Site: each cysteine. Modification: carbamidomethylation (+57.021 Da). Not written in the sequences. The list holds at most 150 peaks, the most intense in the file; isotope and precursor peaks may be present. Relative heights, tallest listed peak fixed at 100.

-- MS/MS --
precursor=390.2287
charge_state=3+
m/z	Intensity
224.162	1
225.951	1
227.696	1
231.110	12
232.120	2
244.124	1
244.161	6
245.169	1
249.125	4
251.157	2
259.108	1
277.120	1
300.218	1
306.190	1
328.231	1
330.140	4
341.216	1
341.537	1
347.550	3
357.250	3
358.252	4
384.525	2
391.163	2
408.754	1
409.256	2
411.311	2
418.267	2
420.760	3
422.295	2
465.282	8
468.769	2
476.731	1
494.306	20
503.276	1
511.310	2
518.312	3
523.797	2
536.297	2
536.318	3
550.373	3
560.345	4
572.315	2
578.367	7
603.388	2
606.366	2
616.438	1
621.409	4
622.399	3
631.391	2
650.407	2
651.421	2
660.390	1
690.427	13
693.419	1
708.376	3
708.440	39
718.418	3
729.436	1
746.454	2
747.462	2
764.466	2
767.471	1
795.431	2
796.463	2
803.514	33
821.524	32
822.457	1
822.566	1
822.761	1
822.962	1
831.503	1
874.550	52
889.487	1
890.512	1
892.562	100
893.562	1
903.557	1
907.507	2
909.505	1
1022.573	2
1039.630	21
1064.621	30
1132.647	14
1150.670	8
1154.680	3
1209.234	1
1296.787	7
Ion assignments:
357.250	y_3 +LPK
494.306	y_4 +H
708.440	y_5 +K[+86.0368]
821.524	y_6 +L
892.562	y_7 +A
1039.630	y_8 +F
277.120	b_2 +EF
1022.573	b_8
259.108	b_2-H2O
907.507	b_7-H2O
503.276	b_8-NH3++
249.125	a_2
465.282	LK[+86.0368]H internal
536.318	ALK[+86.0368]H internal
578.367	LK[+86.0368]HL internal
893.562	y_7 M+1
Peptide call: EFALK[+86.0368]HLPK, probability 0.90
PTMs: hydroxyisobutyrylation on K5; Chemical formula: C56H89N13O14; Theoretical neutral mass: 1167.6652 Da; Intensity explained: 47%; Bonds covered: 7 of 8; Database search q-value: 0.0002; Observed mass: 1167.664 Da; Order not fixed by the main ion series: L7-P8

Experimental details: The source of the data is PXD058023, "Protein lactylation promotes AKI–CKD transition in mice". The sample was taken from Mus musculus. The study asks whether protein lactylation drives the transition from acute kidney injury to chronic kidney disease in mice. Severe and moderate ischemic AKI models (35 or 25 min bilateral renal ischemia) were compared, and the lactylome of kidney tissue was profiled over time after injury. The sample: material: kidney. The protease here was trypsin. The spectra were recorded on timsTOF Pro. Charge deconvolution was applied to those fragments whose charge was readable.